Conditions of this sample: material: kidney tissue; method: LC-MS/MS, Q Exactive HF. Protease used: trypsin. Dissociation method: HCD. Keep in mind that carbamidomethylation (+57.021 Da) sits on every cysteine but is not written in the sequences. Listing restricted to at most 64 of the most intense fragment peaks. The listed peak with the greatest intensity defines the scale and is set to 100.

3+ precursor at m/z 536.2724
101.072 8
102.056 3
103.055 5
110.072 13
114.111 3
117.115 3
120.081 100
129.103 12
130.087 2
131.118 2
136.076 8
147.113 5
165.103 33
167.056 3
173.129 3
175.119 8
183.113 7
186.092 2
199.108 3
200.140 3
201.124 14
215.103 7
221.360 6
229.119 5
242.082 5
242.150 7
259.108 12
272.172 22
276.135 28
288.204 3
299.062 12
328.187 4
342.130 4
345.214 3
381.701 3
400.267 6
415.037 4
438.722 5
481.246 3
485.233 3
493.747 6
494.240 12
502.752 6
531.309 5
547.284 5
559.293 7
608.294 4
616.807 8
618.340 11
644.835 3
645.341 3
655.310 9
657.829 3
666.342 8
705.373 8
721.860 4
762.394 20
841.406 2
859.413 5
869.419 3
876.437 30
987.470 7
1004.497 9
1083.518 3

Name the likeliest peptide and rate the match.
FQVDLQNGSSMKPR - 0.99

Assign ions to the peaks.
y(1) = 175.119 | y(2) = 272.172 | y(3) = 400.267 | y(4) = 531.309 | y(5) = 618.340 | y(6) = 705.373 | y(7) = 762.394 | y(7)++ = 381.701 | y(8) = 876.437 | y(8)++ = 438.722 | y(9) = 1004.497 | y(9)++ = 502.752 | y(10)++ = 559.293 | y(11)++ = 616.807 | y(12)++ = 666.342 | b(2) = 276.135 | y(8)-NH3 = 859.413 | y(9)-NH3 = 987.470 | y(9)-H2O++ = 493.747 | y(9)-NH3++ = 494.240 | y(11)-NH3++ = 608.294 | y(12)-NH3++ = 657.829 | y(13)-NH3++ = 721.860 | b(2)-NH3 = 259.108 | int. DL-CO = 201.124 | int. VD = 215.103 | int. DL = 229.119 | int. LQ = 242.150 | int. VDL = 328.187 | immonium Q = 101.072 | immonium F = 120.081

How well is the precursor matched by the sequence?
Against the calculated m/z of 536.2717, the error is +1.3 ppm.